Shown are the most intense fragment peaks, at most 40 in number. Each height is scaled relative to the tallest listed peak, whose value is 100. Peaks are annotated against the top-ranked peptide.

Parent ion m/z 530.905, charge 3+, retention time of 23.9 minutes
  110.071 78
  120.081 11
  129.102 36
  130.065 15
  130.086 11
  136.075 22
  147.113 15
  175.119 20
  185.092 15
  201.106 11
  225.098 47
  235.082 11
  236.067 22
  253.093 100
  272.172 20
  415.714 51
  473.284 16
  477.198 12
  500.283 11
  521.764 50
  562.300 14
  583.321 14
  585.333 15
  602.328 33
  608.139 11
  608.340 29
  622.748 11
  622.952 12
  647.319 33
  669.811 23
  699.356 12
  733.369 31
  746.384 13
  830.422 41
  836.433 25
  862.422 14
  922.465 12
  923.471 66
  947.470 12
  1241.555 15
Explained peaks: 147.113 y1 +K | 562.300 y4 +TWQ | 699.356 y5 +H | 862.422 y6 +Y | 1241.555 y9 +SYE | 669.811 y10++ +P | 253.093 b2 +DH | 129.102 y1-H2O | 130.086 y1-NH3 | 235.082 b2-H2O | 225.098 a2 | 477.198 PSYE internal | 110.071 Imm-H | 136.075 Imm-Y
Shortlist:
1. DHPSYEYHTWQK [99%]
Modified residues: none
Protein match: Elongation factor 1-gamma, putative (TGME49_300140, A0A125YG45)
Position in protein: 349-360

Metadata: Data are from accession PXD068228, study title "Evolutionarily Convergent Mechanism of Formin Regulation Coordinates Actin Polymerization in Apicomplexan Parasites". Sampled organism(s): Toxoplasma gondii ME49. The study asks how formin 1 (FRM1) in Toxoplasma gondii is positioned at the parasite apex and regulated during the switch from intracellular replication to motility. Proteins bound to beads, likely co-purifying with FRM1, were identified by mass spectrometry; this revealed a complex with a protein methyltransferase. The digestion used trypsin. Spectra were acquired on Orbitrap Eclipse.